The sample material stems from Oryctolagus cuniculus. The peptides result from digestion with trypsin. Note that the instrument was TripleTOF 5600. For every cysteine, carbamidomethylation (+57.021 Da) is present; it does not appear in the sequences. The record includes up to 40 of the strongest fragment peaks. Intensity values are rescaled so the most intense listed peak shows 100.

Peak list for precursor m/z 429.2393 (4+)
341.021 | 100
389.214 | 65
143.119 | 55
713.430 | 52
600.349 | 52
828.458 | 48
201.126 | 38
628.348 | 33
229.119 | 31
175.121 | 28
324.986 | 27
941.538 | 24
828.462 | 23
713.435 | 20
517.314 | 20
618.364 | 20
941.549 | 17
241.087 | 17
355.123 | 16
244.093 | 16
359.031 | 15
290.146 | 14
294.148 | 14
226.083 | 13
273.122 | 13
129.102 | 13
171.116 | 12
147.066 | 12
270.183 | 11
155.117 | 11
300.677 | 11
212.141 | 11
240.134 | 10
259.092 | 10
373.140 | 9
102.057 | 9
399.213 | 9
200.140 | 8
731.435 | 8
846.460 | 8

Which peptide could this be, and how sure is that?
{"GIVEENILDLTKVDR": "99%"}

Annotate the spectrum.
102.057  Imm-E
143.119  a2
171.116  b2
175.121  y1
201.126  internal-VE-CO
226.083  internal-EN-H2O
229.119  internal-VE
244.093  internal-EN
270.183  b3
273.122  y2-NH3
290.146  y2
300.677  y5-H2O++
373.140  internal-EEN
389.214  y3
517.314  y4
600.349  y5-H2O
618.364  y5
713.430  y6-H2O
731.435  y6
828.458  y7-H2O
846.460  y7
941.538  y8-H2O